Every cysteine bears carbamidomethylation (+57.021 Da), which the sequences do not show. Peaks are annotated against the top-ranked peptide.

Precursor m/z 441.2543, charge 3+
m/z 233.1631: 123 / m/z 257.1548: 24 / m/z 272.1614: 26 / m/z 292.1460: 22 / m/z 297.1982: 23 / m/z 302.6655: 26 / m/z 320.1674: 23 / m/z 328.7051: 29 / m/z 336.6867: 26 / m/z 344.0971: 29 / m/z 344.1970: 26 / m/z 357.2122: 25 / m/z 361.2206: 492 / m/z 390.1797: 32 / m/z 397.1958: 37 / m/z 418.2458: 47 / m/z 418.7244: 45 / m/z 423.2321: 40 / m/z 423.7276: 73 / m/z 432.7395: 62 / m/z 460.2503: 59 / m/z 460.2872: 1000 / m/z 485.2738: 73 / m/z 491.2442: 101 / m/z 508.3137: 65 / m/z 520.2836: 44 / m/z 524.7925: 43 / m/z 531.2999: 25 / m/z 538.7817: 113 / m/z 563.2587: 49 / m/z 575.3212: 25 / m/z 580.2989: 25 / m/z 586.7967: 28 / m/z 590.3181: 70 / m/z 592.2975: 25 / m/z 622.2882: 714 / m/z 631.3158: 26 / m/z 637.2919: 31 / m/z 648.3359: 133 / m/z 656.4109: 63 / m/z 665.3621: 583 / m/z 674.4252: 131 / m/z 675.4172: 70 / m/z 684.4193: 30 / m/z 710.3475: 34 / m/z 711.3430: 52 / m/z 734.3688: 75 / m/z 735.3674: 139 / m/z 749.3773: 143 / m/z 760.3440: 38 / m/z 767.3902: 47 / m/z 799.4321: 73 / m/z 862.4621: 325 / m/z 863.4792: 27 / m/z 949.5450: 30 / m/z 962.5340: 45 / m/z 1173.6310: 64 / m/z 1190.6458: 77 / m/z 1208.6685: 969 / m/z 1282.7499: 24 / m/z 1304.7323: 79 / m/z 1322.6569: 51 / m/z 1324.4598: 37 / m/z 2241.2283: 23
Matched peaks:
328.7051: y5-H2O++
344.1970: y3-NH3
357.2122: b3
361.2206: y3
423.2321: b6-NH3++
460.2872: y4
485.2738: b4
524.7925: b8++
631.3158: b5-NH3
648.3359: b5
656.4109: y5-H2O
674.4252: y5
862.4621: b6
1190.6458: y9-H2O
1208.6685: y9
Putative peptide: IKDQYK(hib)VSVR (0.90)
Mods: hydroxyisobutyrylation on K6 | Molecular formula: C59H100N16O18 | Theoretical neutral mass: 1320.7402 Da | Intensity explained: 49% | Species: Mus musculus | Observed mass: 1320.741 Da | Order not fixed by the main ion series: K2-D3, V9-R10

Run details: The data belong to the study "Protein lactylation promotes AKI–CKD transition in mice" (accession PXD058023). The sample under study is from Mus musculus. Kidney tissue ground in liquid nitrogen and lysed in 8 M urea with deacetylase inhibitors (NAM, TSA). Proteins reduced with DTT, alkylated with iodoacetamide and digested with trypsin. Lactyl-lysine peptides enriched, analysed by LC-MS/MS on a timsTOF Pro. Sample conditions: material: kidney. Protease for the digest: trypsin. Data acquired on timsTOF Pro. Charge deconvolution was applied to those fragments whose charge was readable.